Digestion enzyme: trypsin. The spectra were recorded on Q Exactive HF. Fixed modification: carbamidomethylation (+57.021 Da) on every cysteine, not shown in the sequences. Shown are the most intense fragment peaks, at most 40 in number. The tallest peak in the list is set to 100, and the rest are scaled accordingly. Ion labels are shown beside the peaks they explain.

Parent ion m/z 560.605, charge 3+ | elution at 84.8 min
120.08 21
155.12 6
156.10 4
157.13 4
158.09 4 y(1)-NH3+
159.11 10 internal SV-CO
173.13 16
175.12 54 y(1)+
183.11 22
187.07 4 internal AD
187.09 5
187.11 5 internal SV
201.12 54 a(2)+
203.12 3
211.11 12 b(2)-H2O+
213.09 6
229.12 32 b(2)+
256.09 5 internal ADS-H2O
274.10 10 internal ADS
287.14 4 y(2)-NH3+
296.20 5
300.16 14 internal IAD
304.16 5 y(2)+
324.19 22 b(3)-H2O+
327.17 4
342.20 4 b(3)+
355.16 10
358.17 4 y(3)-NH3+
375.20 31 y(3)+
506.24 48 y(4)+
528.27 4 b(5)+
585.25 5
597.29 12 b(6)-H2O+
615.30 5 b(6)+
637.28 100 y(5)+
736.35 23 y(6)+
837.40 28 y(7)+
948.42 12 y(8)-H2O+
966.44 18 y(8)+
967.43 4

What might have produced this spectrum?
  EVIADSVETVMMAER (99%)

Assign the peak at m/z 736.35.
You are looking at y(6)+ at m/z 736.35, which corresponds to the last 6 residues (VMMAER), charge 1+.

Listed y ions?
y1, y2, y3, y4, y5, y6, y7 and y8.